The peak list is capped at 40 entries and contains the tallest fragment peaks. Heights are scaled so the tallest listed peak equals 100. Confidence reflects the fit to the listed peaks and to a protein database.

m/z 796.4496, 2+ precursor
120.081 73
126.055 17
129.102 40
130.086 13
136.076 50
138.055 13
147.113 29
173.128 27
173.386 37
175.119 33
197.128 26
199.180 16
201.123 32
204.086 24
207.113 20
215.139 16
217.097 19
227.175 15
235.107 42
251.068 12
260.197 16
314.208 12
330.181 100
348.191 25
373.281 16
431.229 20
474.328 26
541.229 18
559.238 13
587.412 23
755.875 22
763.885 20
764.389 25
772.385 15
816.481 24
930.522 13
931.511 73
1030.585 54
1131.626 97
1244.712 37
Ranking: {"FSILTVN[+0.9840]NDITLLK": 0.95}
Backbone bonds with an ion: 11 of 13
Fragment assignments: 120.081 F immonium | 129.102 y1-H2O+ | 130.086 y1-NH3+ | 147.113 y1+ | 173.128 int(SI-CO) | 197.128 int(LT-H2O) | 199.180 int(IL-CO) | 201.123 int(SI) | 207.113 a2+ | 215.139 int(LT) | 217.097 b2-H2O+ | 227.175 int(IL) | 235.107 b2+ | 260.197 y2+ | 314.208 int(SIL) | 330.181 b3-H2O+ | 348.191 b3+ | 373.281 y3+ | 474.328 y4+ | 587.412 y5+ | 816.481 y7+ | 931.511 y8+ | 1030.585 y9+ | 1131.626 y10+ | 1244.712 y11+

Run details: Sample details: organism: human gut microbiota; material: fecal microbes (stool). Proteolysis: trypsin. Instrument: Orbitrap Fusion; fragmentation: HCD.